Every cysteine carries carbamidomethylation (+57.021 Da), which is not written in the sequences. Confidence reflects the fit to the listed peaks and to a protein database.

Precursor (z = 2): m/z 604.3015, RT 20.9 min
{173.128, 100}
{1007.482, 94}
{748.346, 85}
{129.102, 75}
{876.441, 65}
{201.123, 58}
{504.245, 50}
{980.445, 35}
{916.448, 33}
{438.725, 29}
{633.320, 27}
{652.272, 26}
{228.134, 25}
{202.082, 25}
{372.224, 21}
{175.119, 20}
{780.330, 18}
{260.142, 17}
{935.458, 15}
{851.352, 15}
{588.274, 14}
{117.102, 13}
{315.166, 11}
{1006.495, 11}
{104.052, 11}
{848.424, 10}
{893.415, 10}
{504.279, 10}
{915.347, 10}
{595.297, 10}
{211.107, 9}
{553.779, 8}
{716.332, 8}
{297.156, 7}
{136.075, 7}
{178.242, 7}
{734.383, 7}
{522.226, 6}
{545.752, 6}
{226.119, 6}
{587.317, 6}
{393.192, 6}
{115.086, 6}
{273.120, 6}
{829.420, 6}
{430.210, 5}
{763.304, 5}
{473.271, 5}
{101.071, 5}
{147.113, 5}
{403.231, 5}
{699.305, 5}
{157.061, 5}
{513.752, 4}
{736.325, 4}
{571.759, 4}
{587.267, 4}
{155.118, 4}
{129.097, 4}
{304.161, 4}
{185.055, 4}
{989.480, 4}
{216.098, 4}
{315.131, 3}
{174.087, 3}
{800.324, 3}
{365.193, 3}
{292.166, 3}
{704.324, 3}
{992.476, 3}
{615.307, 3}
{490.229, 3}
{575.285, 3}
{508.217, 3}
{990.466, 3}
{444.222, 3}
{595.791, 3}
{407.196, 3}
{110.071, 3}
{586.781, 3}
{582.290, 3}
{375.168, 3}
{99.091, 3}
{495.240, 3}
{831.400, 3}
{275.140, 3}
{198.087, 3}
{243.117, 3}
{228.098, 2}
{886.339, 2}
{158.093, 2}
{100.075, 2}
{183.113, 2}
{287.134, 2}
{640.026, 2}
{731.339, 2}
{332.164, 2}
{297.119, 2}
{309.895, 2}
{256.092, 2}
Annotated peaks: y(1) (175.119); y(2) (304.161); y(3) (403.231); y(4) (504.279); y(5) (633.320); y(6) (748.346); y(7) (876.441); y(7)^2 (438.725); y(8) (1007.482); y(8)^2 (504.245); y(9)^2 (553.779); b(2) (201.123); b(3) (332.164); b(5) (575.285); b(6) (704.324); y(1)-17 (158.093); y(2)-17 (287.134); y(5)-18 (615.307); y(7)-17^2 (430.210); y(8)-18 (989.480); y(8)-18^2 (495.240); b(2)-18 (183.113); a(2) (173.128); precursor-18^2 (595.297); precursor-17^2 (595.791); MK internal (260.142); MKD internal (375.168); imm(M) (104.052)
Candidate: TVMKDETVER [99%]
PTMs: none
Elemental formula: C49H86N14O19S
Intensity explained: 51%
Bond coverage: 9 of 9
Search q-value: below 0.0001
Protein's organism: Prevotella intermedia
Probably co-isolated: VQSLQGSDM[Oxidation]AR, 2+, precursor 604.29. Ions: b(2) (228.134); b(3) (315.166); y(3) (393.192); y(4) (508.217); y(6) (652.272); y(7) (780.330); y(8) (893.415); y(9) (980.445)

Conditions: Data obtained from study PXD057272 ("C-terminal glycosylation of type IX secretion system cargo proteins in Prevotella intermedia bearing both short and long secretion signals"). The biological material was derived from Prevotella intermedia ATCC 25611 = DSM 20706. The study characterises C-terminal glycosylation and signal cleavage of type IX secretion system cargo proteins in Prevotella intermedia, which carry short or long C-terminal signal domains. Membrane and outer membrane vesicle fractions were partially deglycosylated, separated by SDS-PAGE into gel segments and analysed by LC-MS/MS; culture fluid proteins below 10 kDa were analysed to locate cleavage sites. The sample: strain: ATCC 25611; medium: brain-heart infusion and tryptic soy broth with hemin, vitamin K and cysteine; time: 24 h growth. The proteins were cleaved with trypsin. Spectra were acquired on Orbitrap Fusion Lumos.